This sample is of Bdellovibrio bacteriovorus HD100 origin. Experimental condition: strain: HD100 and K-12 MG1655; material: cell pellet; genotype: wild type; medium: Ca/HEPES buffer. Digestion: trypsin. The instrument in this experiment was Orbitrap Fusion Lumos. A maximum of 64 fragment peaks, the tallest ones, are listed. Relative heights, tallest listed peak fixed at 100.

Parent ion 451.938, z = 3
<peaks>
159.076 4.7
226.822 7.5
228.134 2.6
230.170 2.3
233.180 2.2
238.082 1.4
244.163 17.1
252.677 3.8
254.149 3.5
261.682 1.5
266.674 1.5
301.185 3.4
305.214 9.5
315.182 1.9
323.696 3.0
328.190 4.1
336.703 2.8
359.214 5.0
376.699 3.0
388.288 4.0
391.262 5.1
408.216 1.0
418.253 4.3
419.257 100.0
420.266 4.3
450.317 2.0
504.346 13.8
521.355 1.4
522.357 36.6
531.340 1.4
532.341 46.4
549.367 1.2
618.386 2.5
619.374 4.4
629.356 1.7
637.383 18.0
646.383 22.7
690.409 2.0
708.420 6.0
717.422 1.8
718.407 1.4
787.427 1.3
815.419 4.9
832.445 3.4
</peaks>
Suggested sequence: [TMTpro]-NINADAK[TMTpro]
Chance of being right: 99%
Also possible: none found
Modifications: a TMTpro tag on the N-terminus and a TMTpro tag on K7
Explained intensity: 76%
Backbone bonds with an ion: 5 of 6
Protein: DM2 domain-containing protein (Bd1337, Q6MNC2)
Precursor neutral mass: 1352.792 Da
Fragment assignments:
522.357  y2
261.682  y2^2
637.383  y3
708.420  y4
419.257  b1
532.341  b2
646.383  b3
717.422  b4
832.445  b5
619.374  y3-18
690.409  y4-18
629.356  b3-17
815.419  b5-17
391.262  a1
504.346  a2
618.386  a3
228.134  int. IN
305.214  intact tag